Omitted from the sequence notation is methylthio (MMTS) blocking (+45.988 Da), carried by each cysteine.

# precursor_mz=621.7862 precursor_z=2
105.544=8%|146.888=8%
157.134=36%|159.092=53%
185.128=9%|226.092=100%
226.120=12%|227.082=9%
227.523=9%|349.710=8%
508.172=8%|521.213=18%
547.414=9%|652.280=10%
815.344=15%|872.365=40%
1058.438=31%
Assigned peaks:
y(5): 652.28
y(6) +Y: 815.34
y(7) +G: 872.37
y(8) +W: 1058.44
b(2) +AI: 185.13
y(8)-NH3 2+: 521.21
a(2): 157.13
imm(W): 159.09
Candidate: AIWGYCDQLK [very likely]
Elemental formula: C56H83N13O15S2 | Calculated monoisotopic mass: 1241.5573 Da | Explained intensity: 55% | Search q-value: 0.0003 | Neutral mass: 1241.558 Da

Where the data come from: organism=Homo sapiens. Conditions of this sample: strain: HEK293T; material: whole-cell lysate; extract: none (whole-cell digest); pool: Control-PEROXO and HA-PEROXO cells combined, high pH fractionated. Proteins were subjected to digestion with trypsin. Mass spectrometer used: Q Exactive HF-X.